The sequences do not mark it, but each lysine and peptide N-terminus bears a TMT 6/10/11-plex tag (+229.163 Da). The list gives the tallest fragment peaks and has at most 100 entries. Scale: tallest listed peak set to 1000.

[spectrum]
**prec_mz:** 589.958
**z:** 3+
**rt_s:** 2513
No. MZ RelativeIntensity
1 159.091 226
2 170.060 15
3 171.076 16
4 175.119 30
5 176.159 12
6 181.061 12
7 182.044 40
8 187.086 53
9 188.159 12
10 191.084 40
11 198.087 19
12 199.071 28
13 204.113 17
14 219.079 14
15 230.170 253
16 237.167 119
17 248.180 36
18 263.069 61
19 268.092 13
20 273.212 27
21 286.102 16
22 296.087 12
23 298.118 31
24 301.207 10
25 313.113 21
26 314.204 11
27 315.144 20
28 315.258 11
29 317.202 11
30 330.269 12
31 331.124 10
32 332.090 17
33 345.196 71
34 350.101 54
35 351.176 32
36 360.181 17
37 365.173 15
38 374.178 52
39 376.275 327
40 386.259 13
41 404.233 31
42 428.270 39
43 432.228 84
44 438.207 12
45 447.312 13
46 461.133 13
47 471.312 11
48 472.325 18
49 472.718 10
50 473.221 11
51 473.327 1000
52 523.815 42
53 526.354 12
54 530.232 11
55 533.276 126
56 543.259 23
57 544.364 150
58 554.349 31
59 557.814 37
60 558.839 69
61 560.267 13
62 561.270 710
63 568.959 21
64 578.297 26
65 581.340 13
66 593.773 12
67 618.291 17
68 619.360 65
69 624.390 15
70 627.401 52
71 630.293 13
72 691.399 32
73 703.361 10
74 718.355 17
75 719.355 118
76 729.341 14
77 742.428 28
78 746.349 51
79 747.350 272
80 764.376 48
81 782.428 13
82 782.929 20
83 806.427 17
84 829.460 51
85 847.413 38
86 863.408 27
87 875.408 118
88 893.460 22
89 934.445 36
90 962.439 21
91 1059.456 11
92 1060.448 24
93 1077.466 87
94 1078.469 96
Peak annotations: 376.28 (y1), 473.33 (y2), 237.17 (y2 2+), 544.36 (y3), 691.40 (y4), 806.43 (y5), 893.46 (y6), 345.20 (b1), 432.23 (b2), 561.27 (b3), 747.35 (b4), 875.41 (b5), 962.44 (b6), 1077.47 (b7), 526.35 (y3-H2O), 627.40 (y4-CH4SO), 742.43 (y5-CH4SO), 829.46 (y6-CH4SO), 543.26 (b3-H2O), 729.34 (b4-H2O), 1059.46 (b7-H2O), 1060.45 (b7-NH3), 317.20 (a1), 404.23 (a2), 533.28 (a3), 719.36 (a4), 847.41 (a5), 934.45 (a6), 191.08 (int. M[Oxidation]A-CO), 219.08 (int. M[Oxidation]A), 263.07 (int. DM[Oxidation]), 313.11 (int. QSD-H2O), 315.14 (int. WQ), 331.12 (int. QSD), 332.09 (int. SDM[Oxidation]-H2O), 350.10 (int. SDM[Oxidation]), 159.09 (imm. W), 230.17 (intact tag), 1078.47 (b7 iso1)
Leading candidate: DSEWQSDM[Oxidation]APK 99%
Modified residues: oxidation on M8; Calculated monoisotopic mass: 1766.8551 Da; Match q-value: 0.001; From protein: Muscle LIM protein 60A (Mlp60A, B7YZP9); Measured neutral mass: 1766.852 Da; Order taken from the database: none

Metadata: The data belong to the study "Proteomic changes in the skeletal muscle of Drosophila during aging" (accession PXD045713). The material is from Drosophila melanogaster. The sample: run type: fraction series; strain: w1118; material: thorax (skeletal muscle), male; mixed conditions: age 1 week and 8 weeks; fraction: 3. Protein digestion was performed with trypsin. The spectra come from Orbitrap Fusion, and fragmentation was by HCD.